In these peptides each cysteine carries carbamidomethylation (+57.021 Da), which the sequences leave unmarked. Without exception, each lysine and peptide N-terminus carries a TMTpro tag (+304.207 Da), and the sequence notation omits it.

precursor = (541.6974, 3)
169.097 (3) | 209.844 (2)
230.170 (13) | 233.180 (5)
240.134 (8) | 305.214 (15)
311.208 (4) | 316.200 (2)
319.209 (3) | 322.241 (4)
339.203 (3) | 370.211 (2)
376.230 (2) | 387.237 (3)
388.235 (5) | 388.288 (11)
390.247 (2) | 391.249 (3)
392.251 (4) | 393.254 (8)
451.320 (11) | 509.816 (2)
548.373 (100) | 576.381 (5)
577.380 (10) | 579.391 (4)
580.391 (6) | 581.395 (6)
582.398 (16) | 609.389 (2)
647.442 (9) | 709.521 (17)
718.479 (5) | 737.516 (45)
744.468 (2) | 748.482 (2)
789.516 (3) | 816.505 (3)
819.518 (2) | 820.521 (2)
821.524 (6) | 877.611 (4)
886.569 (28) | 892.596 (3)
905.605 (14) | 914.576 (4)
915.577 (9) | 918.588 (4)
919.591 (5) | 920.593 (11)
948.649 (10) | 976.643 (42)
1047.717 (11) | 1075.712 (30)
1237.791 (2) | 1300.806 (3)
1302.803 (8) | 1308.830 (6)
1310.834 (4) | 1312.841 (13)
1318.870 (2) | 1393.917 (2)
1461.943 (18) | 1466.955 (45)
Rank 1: KPAAVPK
Conf.: 99%
Mods: only the fixed ones | Chemical formula: C57[13C]21H134N12[15N]6O17 | Calculated mass: 1622.0701 Da | Mass error: +0.2 ppm | Explained intensity: 56% | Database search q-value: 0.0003 | Protein: Titin (TTN, A0A9F5I8Y1) | Residues: 8960-8966
Annotation:
169.097  internal-PA
240.134  internal-PAA
305.214  intact tag
339.203  internal-PAAV
451.320  y1
548.373  y2
647.442  y3
709.521  a1
718.479  y4
737.516  b1
789.516  y5
877.611  a3
886.569  y6
905.605  b3
948.649  a4
976.643  b4
1047.717  a5
1075.712  b5

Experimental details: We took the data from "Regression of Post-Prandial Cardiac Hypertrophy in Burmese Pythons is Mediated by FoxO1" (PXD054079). In terms of species, the sample is from Python bivittatus. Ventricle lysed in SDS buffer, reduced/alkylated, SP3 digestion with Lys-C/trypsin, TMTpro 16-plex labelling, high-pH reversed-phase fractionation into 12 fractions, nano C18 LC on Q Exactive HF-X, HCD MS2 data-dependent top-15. Sample conditions: material: heart ventricle tissue; mixed: pooled feeding timepoints (TMT multiplex). Proteolysis was carried out with trypsin. The instrument was Q Exactive HF-X. Fragments with a clear isotope pattern were recalculated as singly charged ions.